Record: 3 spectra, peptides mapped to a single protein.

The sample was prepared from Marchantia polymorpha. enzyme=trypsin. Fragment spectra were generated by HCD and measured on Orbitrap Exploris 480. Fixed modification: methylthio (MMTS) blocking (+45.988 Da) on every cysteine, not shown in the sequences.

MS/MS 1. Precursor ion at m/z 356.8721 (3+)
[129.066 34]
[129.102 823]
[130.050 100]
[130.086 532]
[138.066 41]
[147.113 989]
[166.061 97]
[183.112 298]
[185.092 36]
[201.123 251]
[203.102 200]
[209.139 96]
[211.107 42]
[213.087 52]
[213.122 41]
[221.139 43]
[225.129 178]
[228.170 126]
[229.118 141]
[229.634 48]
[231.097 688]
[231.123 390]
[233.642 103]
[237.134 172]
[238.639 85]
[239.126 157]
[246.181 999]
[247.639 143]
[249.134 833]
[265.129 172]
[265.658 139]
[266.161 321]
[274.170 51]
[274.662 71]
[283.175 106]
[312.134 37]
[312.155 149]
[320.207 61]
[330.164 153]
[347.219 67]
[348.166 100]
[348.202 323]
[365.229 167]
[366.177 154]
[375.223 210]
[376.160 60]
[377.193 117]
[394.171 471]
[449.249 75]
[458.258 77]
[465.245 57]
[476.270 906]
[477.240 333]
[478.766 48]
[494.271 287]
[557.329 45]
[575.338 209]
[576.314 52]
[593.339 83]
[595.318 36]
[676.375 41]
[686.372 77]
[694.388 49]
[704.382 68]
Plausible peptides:
* KHVEVTEVK	99%
Ions assigned:
129.10	y1-H2O
130.09	y1-NH3
147.11	y1
183.11	internal VT-H2O
201.12	internal VT
203.10	internal TE-CO
209.14	internal HV-CO
211.11	internal VE-H2O
213.09	internal TE-H2O
228.17	y2-H2O
229.12	internal VE
229.63	y4-H2O^2
231.10	internal TE
237.13	internal HV
238.64	y4^2
239.13	b4-NH3^2
246.18	y2
247.64	b4^2
249.13	b2-NH3
266.16	b2
312.16	internal EVT-H2O
330.16	internal EVT
347.22	b3-H2O
348.17	internal HVE-H2O
348.20	b3-NH3
365.23	b3
366.18	internal HVE
375.22	y3
458.26	y4-H2O
465.25	internal HVEV
476.27	y4
477.24	b4-NH3
494.27	b4
557.33	y5-H2O
575.34	y5
576.31	b5-NH3
593.34	b5
676.38	b6-H2O
686.37	y6-H2O
694.39	b6
704.38	y6

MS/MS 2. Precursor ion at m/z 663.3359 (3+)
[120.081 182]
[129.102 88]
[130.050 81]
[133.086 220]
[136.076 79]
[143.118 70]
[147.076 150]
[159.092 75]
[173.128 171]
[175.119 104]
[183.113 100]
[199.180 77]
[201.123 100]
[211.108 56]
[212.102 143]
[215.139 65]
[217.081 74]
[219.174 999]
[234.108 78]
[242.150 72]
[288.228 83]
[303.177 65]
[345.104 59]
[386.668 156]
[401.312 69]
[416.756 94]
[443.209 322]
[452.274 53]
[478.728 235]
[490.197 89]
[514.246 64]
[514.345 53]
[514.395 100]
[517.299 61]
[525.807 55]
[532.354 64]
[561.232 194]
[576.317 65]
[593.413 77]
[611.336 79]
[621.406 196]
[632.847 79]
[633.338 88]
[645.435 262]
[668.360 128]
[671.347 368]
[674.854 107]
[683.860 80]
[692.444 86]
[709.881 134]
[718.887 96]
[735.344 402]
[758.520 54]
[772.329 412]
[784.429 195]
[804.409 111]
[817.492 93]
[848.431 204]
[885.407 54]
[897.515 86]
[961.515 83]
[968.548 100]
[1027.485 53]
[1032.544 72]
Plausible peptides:
* M[Oxidation]QDVAPNLAALIGEM[Oxidation]VGAR	99%
Ions assigned:
175.12	y1
212.10	b2-CH4SO
303.18	y3
490.20	b4
561.23	b5
671.35	y7-CH4SO
735.34	y7
772.33	b7
784.43	y8-CH4SO
848.43	y8
885.41	b8
897.52	y9-CH4SO
961.52	y9
968.55	y10-CH4SO
1027.49	b10
1032.54	y10

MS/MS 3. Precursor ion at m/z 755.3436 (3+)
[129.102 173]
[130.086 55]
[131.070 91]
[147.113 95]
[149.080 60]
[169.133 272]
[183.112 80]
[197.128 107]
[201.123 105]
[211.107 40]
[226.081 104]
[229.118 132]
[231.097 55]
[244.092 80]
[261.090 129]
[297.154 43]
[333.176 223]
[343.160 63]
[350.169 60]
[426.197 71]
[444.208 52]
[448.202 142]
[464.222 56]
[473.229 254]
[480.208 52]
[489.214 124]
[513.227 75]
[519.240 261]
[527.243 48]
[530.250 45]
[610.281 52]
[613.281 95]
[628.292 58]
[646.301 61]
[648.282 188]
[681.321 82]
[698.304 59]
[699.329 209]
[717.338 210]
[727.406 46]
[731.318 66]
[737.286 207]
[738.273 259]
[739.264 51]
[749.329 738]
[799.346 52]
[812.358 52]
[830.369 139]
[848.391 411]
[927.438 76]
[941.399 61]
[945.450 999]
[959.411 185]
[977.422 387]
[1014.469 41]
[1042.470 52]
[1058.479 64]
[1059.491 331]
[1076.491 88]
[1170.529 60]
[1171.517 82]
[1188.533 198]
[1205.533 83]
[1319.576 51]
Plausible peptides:
* EGKETTAMEVENPVTEADGEK	99%
Ions assigned:
129.10	y1-H2O
130.09	y1-NH3
147.11	y1
149.08	b3-H2O^2
169.13	internal PV-CO
183.11	internal VT-H2O
197.13	internal PV
201.12	internal VT
211.11	internal EV-H2O
226.08	internal EN-H2O
229.12	internal EV
231.10	internal ET
244.09	internal EN
261.09	internal ME
297.15	b3-H2O
333.18	y3
343.16	internal VEN
350.17	b7-H2O^2
426.20	b4-H2O
444.21	b4
448.20	y4
464.22	y9-H2O^2
473.23	y9^2
480.21	b9-H2O^2
489.21	b9^2
519.24	y5
527.24	b5-H2O
530.25	y10^2
613.28	internal PVTEAD
628.29	b6-H2O
646.30	b6
648.28	y6
699.33	b7-H2O
717.34	b7
731.32	y7-H2O
749.33	y7
830.37	b8-H2O
927.44	y9-H2O
945.45	y9
959.41	b9-H2O
977.42	b9
1042.47	y10-NH3
1058.48	b10-H2O
1059.49	y10
1076.49	b10
1170.53	y11-H2O
1171.52	y11-NH3
1188.53	y11
1205.53	b11
1319.58	b12

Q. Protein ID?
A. Nucleolar protein 56 (AXG93_2415s1090, A0A176VUP9).

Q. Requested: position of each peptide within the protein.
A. MQDVAPNLAALIGEMVGAR (336-354), EGKETTAMEVENPVTEADGEK (503-523), KHVEVTEVK (586-594).

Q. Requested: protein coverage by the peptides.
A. Together they cover 49 out of 618 residues (8%).